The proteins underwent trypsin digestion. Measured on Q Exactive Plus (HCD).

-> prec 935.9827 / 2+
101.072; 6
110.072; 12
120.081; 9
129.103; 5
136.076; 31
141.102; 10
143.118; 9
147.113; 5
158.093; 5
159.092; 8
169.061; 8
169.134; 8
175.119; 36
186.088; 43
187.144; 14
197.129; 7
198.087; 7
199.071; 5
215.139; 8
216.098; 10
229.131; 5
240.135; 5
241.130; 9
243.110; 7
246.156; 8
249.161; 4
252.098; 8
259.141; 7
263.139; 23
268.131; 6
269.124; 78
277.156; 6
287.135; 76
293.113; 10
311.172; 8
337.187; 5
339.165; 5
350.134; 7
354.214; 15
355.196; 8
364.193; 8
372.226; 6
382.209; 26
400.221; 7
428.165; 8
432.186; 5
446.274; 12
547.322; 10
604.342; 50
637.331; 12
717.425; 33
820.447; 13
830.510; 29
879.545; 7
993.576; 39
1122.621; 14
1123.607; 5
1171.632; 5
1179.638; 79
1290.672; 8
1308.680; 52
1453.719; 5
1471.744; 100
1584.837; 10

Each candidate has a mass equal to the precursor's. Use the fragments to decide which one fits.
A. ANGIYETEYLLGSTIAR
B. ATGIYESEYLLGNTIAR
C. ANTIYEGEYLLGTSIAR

Option C. Series b and y, matched ions: 10 for A, 2 for B and 16 for C.

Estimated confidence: 0.99
Peak labels: 136.076 (imm Y), 158.093 (a2), 169.061 (b2-NH3), 175.119 (y1), 186.088 (b2), 187.144 (int TI-CO), 197.129 (int TI-H2O), 198.087 (int NT-H2O), 215.139 (int TI), 216.098 (int NT), 229.131 (y2-NH3), 246.156 (y2), 249.161 (int IY-CO), 259.141 (a3), 269.124 (b3-H2O), 277.156 (int IY), 287.135 (b3), 293.113 (int YE), 350.134 (int YEG), 372.226 (a4), 382.209 (b4-H2O), 400.221 (b4), 446.274 (y4), 547.322 (y5), 604.342 (y6), 717.425 (y7), 830.510 (y8), 993.576 (y9), 1122.621 (y10), 1179.638 (y11), 1290.672 (y12-H2O), 1308.680 (y12), 1471.744 (y13), 1584.837 (y14)